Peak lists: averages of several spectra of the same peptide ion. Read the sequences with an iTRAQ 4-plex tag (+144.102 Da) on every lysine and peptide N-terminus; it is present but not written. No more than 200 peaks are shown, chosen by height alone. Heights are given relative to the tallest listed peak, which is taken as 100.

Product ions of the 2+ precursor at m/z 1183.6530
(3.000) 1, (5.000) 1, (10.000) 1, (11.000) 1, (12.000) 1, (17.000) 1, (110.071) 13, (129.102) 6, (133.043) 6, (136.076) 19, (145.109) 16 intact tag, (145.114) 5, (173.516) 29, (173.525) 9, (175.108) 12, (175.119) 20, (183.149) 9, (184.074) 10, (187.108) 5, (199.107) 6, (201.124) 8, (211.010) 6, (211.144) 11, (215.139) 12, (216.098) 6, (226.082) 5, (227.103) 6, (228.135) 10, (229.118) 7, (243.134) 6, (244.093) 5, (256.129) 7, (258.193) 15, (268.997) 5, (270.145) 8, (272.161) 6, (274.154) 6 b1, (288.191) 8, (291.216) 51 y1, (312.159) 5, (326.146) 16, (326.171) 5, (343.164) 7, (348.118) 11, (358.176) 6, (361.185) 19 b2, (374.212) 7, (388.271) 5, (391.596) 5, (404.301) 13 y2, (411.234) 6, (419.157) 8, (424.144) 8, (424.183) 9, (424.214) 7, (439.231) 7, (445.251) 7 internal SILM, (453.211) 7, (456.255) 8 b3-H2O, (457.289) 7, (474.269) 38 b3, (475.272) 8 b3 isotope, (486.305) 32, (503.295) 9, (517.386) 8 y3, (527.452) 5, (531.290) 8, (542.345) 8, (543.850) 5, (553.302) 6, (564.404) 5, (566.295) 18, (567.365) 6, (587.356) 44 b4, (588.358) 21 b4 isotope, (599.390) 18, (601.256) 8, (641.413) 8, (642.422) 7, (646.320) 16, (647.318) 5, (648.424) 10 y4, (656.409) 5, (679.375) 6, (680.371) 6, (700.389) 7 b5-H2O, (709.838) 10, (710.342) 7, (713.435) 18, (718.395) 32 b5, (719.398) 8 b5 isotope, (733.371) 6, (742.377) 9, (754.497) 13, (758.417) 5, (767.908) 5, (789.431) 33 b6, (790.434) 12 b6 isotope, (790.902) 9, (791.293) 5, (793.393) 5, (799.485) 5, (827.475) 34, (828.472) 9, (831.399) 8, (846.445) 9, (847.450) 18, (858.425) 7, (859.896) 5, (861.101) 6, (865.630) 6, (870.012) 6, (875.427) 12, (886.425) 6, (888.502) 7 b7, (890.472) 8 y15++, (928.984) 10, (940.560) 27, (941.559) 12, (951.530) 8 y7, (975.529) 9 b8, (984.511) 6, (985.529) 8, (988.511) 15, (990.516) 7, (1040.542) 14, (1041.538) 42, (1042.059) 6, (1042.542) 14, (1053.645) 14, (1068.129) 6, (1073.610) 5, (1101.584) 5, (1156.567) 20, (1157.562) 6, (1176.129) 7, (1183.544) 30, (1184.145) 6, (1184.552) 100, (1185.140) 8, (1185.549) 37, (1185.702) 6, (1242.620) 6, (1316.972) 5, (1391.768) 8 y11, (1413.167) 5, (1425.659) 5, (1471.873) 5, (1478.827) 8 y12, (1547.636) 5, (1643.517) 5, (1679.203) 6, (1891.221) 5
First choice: ESILMAVSPMVITSDMLIK
Posterior probability: 99%
Modified residues: only the fixed ones | Calculated monoisotopic mass: 2365.2914 Da | Cleavages seen: 13 of 18

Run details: The sample under study is from Plasmodium falciparum. The fragmentation method was HCD.